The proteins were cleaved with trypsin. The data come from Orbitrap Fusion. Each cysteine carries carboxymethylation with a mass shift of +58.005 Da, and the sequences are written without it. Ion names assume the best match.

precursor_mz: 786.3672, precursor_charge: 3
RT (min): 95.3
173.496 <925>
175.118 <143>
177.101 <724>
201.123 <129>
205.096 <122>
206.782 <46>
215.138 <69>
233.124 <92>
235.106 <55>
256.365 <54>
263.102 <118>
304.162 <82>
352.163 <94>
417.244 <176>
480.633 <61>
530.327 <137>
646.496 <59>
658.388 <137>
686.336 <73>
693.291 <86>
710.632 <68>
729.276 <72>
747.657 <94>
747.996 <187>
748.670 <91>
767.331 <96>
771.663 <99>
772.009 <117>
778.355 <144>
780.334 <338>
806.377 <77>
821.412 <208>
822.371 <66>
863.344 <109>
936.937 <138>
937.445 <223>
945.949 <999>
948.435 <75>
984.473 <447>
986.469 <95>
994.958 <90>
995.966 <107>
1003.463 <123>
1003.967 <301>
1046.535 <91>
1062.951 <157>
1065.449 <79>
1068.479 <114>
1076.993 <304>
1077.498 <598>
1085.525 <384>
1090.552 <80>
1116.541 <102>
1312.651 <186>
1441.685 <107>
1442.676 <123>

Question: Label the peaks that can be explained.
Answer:
ion	m/z
y15++	945.949
a2	177.101
y17++ isotope	1077.498
y7	984.473
y8	1085.525
y17++	1076.993
y15-NH3++	937.445
y6	821.412
y10	1312.651
y3	417.244
y1	175.118
y15-H2O++	936.937
y5	658.388
y4	530.327
y16++	1003.463
b2	205.096
int. FD	263.102
y17-NH3++	1068.479
y11	1441.685
b3	352.163
y16-NH3++	994.958
int. PNTHEN	693.291
y2	304.162
int. LT	215.138
int. FD-CO	235.106

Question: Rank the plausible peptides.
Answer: GFFDPNTHENLTYM(+31.99)QLLER (prob. 0.90)

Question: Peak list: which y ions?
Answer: y1, y2, y3, y4, y5, y6, y7, y8, y10, y11, y15, y16 and y17.

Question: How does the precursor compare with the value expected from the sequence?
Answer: Taking 786.3671 as the calculated m/z, the error equals +0.2 ppm.

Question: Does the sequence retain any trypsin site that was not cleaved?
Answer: Missed cleavages: none.

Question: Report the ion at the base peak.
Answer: The peak at m/z 945.949 comes from y15++, that is, the last 15 residues (PNTHENLTYMQLLER), charge 2+.